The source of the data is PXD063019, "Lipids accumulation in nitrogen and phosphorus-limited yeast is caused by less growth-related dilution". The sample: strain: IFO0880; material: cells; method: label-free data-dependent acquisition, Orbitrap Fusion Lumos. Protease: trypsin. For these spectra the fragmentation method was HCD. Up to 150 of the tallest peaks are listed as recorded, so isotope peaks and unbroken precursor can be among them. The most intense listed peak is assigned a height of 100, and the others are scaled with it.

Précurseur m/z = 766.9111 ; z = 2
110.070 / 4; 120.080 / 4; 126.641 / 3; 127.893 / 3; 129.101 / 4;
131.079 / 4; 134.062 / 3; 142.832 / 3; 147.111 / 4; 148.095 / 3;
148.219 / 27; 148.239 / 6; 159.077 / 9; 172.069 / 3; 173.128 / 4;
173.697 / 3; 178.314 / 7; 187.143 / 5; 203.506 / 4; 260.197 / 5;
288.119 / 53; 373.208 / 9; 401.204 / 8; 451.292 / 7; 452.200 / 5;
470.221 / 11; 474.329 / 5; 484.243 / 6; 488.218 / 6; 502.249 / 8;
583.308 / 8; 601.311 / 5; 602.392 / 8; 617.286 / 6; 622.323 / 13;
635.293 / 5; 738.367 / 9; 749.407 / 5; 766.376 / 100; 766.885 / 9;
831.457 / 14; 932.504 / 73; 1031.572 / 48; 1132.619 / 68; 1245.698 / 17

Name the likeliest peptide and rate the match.
TGEITVTNDGATILK (confident)

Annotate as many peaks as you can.
y1 147.111; y2 260.197; y4 474.329; y6 602.392; y8 831.457; y9 932.504; y10 1031.572; y11 1132.619; y12 1245.698; b2 159.077; b3 288.119; b4 401.204; b5 502.249; y1-H2O 129.101; b5-H2O 484.243; b6-H2O 583.308; a2 131.079; a4 373.208

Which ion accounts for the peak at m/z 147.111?
m/z 147.111, ion y1, the last residue (K), charge 1+.

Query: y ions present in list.
y1, y2, y4, y6, y8, y9, y10, y11 and y12.

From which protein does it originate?
CCT-beta (Rt10032_c26g6817, A0A511KQZ5, Rhodotorula toruloides), residues 80 to 94 (other genes whose proteins hold it: 3).

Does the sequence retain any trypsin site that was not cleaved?
The peptide contains none.